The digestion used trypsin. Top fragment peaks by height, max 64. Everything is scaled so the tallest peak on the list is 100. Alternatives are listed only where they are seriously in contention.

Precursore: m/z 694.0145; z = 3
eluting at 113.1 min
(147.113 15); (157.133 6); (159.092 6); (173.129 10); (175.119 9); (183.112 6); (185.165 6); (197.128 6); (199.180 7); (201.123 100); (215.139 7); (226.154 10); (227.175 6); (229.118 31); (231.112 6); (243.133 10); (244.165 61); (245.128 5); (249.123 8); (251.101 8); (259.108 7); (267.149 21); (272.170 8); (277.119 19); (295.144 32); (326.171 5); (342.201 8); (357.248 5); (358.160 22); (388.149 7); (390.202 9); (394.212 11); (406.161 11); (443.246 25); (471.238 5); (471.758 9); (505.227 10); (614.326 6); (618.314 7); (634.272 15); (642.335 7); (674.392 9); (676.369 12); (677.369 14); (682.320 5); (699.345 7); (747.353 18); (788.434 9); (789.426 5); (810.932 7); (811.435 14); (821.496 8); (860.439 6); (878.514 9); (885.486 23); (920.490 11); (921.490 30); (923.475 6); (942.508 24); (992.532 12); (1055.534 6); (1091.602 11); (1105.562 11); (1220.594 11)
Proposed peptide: DIEFELLDYGPNGM[+15.9949]LLPK
Confidence in the match: 99%
PTMs: oxidation on M14 | Mass error: -0.9 ppm | Matched intensity: 62% | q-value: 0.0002 | Source protein: Ectonucleotide pyrophosphatase/phosphodiesterase family member 7 (ENPP7, Q6UWV6) | Residues: 272-289 | Taxon: Homo sapiens | Precursor neutral mass: 2079.022 Da
What each peak is:
147.113 y1 +K
244.165 y2 +P
357.248 y3 +L
674.392 y6 +GM[+15.9949]L
788.434 y7 +N
885.486 y8 +P
443.246 y8(2+)
942.508 y9 +G
471.758 y9(2+)
1105.562 y10 +Y
1220.594 y11 +D
229.118 b2 +DI
358.160 b3 +E
505.227 b4 +F
634.272 b5 +E
747.353 b6 +L
860.439 b7 +L
226.154 y2-18
878.514 y9-64
201.123 a2
199.180 int LL-28
215.139 int IE-28
227.175 int LL
243.133 int IE
249.123 int EF-28
259.108 int EF-18
277.119 int EF
342.201 int LLD
388.149 int EFE-18
390.202 int IEF
406.161 int EFE